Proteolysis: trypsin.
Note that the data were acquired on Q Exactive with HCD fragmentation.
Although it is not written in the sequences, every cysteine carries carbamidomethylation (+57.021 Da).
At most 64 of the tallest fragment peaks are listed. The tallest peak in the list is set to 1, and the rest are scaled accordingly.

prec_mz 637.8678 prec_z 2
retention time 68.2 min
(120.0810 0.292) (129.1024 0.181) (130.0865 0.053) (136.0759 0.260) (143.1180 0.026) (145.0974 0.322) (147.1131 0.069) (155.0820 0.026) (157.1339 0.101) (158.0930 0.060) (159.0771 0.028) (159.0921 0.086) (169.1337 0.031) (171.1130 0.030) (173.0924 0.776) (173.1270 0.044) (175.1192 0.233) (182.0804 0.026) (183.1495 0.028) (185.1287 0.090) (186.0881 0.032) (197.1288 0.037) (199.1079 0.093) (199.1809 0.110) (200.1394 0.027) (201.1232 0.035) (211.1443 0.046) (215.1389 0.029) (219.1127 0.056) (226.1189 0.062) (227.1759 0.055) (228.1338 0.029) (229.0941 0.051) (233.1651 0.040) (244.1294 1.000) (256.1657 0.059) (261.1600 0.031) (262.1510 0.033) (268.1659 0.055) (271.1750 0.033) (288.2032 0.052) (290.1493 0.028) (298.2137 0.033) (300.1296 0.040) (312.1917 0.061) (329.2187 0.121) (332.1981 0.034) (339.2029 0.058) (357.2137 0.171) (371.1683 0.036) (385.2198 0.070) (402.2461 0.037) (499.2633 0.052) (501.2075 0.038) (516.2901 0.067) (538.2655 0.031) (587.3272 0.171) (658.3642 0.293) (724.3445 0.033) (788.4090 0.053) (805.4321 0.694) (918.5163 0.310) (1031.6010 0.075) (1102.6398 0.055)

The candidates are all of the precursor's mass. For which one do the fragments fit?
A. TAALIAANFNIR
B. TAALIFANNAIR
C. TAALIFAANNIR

Option C: TAALIFAANNIR. The b and y ions that match come to 10 for A, 11 for B and 13 for C.

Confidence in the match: almost certain, 99%
Fragment matches: imm F at 120.0810 | a2 at 145.0974 | b2-H2O at 155.0820 | int. AL-CO at 157.1339 | y1-NH3 at 158.0930 | b2 at 173.0924 | y1 at 175.1192 | int. AL at 185.1287 | int. AN at 186.0881 | int. LI-CO at 199.1809 | int. NI-CO at 200.1394 | int. FA at 219.1127 | b3-H2O at 226.1189 | int. LI at 227.1759 | int. NI at 228.1338 | int. NN at 229.0941 | int. IF-CO at 233.1651 | b3 at 244.1294 | int. AAL at 256.1657 | int. IF at 261.1600 | y2-NH3 at 271.1750 | y2 at 288.2032 | int. FAA at 290.1493 | int. ALI at 298.2137 | int. ANN at 300.1296 | a4 at 329.2187 | int. IFA at 332.1981 | b4-H2O at 339.2029 | b4 at 357.2137 | int. AANN at 371.1683 | y3-NH3 at 385.2198 | y3 at 402.2461 | y4-NH3 at 499.2633 | y4 at 516.2901 | y5 at 587.3272 | y6 at 658.3642 | y7-NH3 at 788.4090 | y7 at 805.4321 | y8 at 918.5163 | y9 at 1031.6010 | y10 at 1102.6398